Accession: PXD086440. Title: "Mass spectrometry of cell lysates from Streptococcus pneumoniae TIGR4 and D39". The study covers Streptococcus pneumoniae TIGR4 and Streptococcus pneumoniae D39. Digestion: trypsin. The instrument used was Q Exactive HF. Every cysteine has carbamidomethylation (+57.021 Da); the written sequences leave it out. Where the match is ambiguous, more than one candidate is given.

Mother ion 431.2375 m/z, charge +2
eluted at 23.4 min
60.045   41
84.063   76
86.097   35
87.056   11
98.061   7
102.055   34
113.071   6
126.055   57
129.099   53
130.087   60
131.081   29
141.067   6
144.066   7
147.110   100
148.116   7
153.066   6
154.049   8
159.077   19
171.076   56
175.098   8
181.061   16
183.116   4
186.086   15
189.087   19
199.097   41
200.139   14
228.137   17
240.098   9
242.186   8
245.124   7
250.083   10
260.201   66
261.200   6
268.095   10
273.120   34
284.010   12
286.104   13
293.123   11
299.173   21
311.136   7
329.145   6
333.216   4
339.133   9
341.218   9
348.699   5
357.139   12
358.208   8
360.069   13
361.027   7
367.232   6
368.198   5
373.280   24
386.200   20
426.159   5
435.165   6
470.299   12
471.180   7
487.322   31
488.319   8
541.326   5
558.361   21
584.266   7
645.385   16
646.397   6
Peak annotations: 147.110 [y1] | 260.201 [y2] | 373.280 [y3] | 487.322 [y4] | 558.361 [y5] | 645.385 [y6] | 130.087 [y1-NH3] | 242.186 [y2-H2O] | 470.299 [y4-NH3] | 541.326 [y5-NH3] | 358.208 [y7-NH3²⁺] | 286.104 [b3-H2O] | 357.139 [b4-H2O] | 471.180 [b5-H2O] | 584.266 [b6-H2O] | 102.055 [a1] | 189.087 [a2] | 273.120 [int(SAN)] | 341.218 [int(NLL)] | 386.200 [int(SANL)] | 60.045 [imm S] | 86.097 [imm L/I] | 87.056 [imm N]
Interpretation: ESSANLLK (0.99)
Mods: none
Monoisotopic mass: 860.4603 Da
Cleavages seen: 6 of 7
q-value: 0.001
From protein: Endopeptidase O (pepO, A0A0H2ZQ35)
Species: Streptococcus pneumoniae
Measured neutral mass: 860.460 Da